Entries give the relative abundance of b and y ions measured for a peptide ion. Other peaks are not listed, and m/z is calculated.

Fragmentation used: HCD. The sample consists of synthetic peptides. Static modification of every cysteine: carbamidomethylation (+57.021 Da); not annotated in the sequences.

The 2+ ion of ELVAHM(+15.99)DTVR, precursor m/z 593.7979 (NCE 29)
1. 175.1190/24 y(1)
2. 243.1339/100 b(2)
3. 274.1874/6 y(2)
4. 342.2024/31 b(3)
5. 375.2350/34 y(3)
6. 387.6818/62 y(6)^2
7. 413.2395/6 b(4)
8. 423.2003/71 y(7)^2
9. 472.7346/66 y(8)^2
10. 490.2620/21 y(4)
11. 529.2766/18 y(9)^2
12. 550.2984/11 b(5)
13. 637.2974/43 y(5)
14. 697.3338/2 b(6)
15. 774.3563/59 y(6)
16. 812.3607/5 b(7)
17. 845.3934/79 y(7)
18. 913.4084/1 b(8)
19. 944.4619/31 y(8)
20. 1012.4768/2 b(9)

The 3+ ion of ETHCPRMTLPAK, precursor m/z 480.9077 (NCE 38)
1. 147.1128/100 y(1)
2. 218.1499/35 y(2)
3. 231.0975/5 b(2)
4. 315.2027/57 y(3)
5. 368.1565/12 b(3)
6. 391.1741/5 b(6)^2
7. 428.2867/4 y(4)
8. 456.6944/5 b(7)^2
9. 457.2680/15 y(8)^2
10. 507.2182/26 b(8)^2
11. 528.1871/4 b(4)
12. 537.2833/26 y(9)^2
13. 563.7603/12 b(9)^2
14. 605.8128/12 y(10)^2
15. 660.3749/3 y(6)
16. 913.5288/16 y(8)
17. 1013.4291/6 b(8)
18. 1073.5594/8 y(9)
19. 1126.5132/9 b(9)

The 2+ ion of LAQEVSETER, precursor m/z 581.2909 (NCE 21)
1. 175.1190/3 y(1)
2. 185.1284/17 b(2)
3. 304.1616/3 y(2)
4. 313.1870/23 b(3)
5. 360.6798/2 y(6)^2
6. 405.2092/9 y(3)
7. 425.2010/1 y(7)^2
8. 442.2296/24 b(4)
9. 489.2303/100 y(8)^2
10. 524.7489/17 y(9)^2
11. 534.2518/14 y(4)
12. 541.2980/34 b(5)
13. 621.2839/83 y(5)
14. 628.3301/5 b(6)
15. 720.3522/39 y(6)
16. 757.3727/2 b(7)
17. 849.3948/45 y(7)
18. 977.4534/21 y(8)
19. 1048.4906/7 y(9)

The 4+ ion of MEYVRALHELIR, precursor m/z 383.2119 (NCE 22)
1. 175.1190/4 y(1)
2. 261.0904/3 b(2)
3. 288.2030/4 y(2)
4. 334.1979/4 y(5)^2
5. 369.5646/2 y(9)^3
6. 401.2871/8 y(3)
7. 423.9191/43 y(10)^3
8. 466.9333/100 y(11)^3
9. 500.7553/2 b(8)^2
10. 504.3091/1 y(8)^2
11. 530.3297/13 y(4)
12. 553.8433/5 y(9)^2
13. 635.3749/2 y(10)^2
14. 667.3886/2 y(5)

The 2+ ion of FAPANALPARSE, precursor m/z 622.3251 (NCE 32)
1. 219.1128/11 b(2)
2. 462.2307/3 y(4)
3. 501.2456/6 b(5)
4. 513.2723/100 y(10)^2
5. 559.2834/3 y(5)
6. 743.4046/51 y(7)
7. 928.4847/43 y(9)
8. 1025.5375/31 y(10)

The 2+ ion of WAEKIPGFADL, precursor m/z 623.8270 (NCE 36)
1. 132.1019/37 y(1)
2. 247.1288/51 y(2)
3. 258.1237/24 b(2)
4. 318.1660/3 y(3)
5. 387.1663/26 b(3)
6. 465.2344/3 y(4)
7. 515.2612/16 b(4)
8. 522.2559/1 y(5)
9. 619.3086/100 y(6)
10. 628.3453/44 b(5)
11. 725.3981/4 b(6)
12. 732.3926/6 y(7)
13. 782.4196/5 b(7)
14. 860.4876/2 y(8)
15. 929.4880/16 b(8)
16. 989.5302/5 y(9)
17. 1000.5251/2 b(9)
18. 1060.5674/4 y(10)
19. 1115.5520/2 b(10)

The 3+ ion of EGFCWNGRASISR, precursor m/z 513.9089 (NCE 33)
1. 175.1190/6 y(1)
2. 187.0713/4 b(2)
3. 262.1510/2 y(2)
4. 345.2063/1 y(6)^2
5. 373.7170/16 y(7)^2
6. 375.2350/1 y(3)
7. 430.7385/47 y(8)^2
8. 462.2671/3 y(4)
9. 523.7781/100 y(9)^2
10. 533.3042/5 y(5)
11. 603.7935/69 y(10)^2
12. 677.3277/12 y(11)^2
13. 705.8384/11 y(12)^2

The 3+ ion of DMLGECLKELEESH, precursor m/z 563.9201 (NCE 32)
1. 156.0768/100 y(1)
2. 243.1088/20 y(2)
3. 247.0747/30 b(2)
4. 360.1588/4 b(3)
5. 372.1514/8 y(3)
6. 501.1940/5 y(4)
7. 572.7688/14 y(9)^2
8. 614.2780/9 y(5)
9. 637.2901/8 y(10)^2
10. 665.8008/78 y(11)^2
11. 722.3428/65 y(12)^2
12. 743.3206/12 y(6)
13. 871.4156/12 y(7)
14. 984.4996/9 y(8)

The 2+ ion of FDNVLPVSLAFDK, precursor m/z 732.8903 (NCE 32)
1. 147.1128/6 y(1)
2. 262.1397/3 y(2)
3. 263.1026/16 b(2)
4. 377.1456/33 b(3)
5. 409.2082/9 y(3)
6. 438.7449/2 y(8)^2
7. 476.2140/18 b(4)
8. 480.2453/13 y(4)
9. 495.2870/1 y(9)^2
10. 589.2980/5 b(5)
11. 593.3293/5 y(5)
12. 680.3614/13 y(6)
13. 779.4298/4 y(7)
14. 876.4825/100 y(8)
15. 989.5666/42 y(9)
16. 1088.6350/5 y(10)
17. 1202.6780/5 y(11)
18. 1317.7048/2 y(12)

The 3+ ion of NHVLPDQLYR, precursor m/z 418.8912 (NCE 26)
1. 175.1190/12 y(1)
2. 226.1368/2 y(3)^2
3. 252.1091/21 b(2)
4. 281.1608/14 b(5)^2
5. 338.1823/65 y(2)
6. 338.6743/5 b(6)^2
7. 351.1775/54 b(3)
8. 396.2060/12 y(6)^2
9. 451.2664/58 y(3)
10. 464.2616/100 b(4)
11. 561.3143/3 b(5)
12. 579.3250/27 y(4)
13. 676.3413/15 b(6)
14. 694.3519/16 y(5)
15. 791.4046/3 y(6)
16. 804.3999/15 b(7)

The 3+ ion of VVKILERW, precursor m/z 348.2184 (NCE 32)
1. 205.0972/18 y(1)
2. 361.1983/14 y(2)
3. 422.7556/12 y(6)^2
4. 440.3231/2 b(4)
5. 490.2408/20 y(3)
6. 603.3250/70 y(4)
7. 716.4090/100 y(5)
8. 844.5040/11 y(6)

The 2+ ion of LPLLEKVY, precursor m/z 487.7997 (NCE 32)
1. 182.0812/23 y(1)
2. 211.1441/35 b(2)
3. 281.1496/5 y(2)
4. 324.2282/11 b(3)
5. 409.2445/11 y(3)
6. 431.2577/100 y(7)^2
7. 437.3122/2 b(4)
8. 538.2871/11 y(4)
9. 566.3548/4 b(5)
10. 651.3712/30 y(5)
11. 694.4498/5 b(6)
12. 764.4553/22 y(6)
13. 793.5182/4 b(7)
14. 861.5081/12 y(7)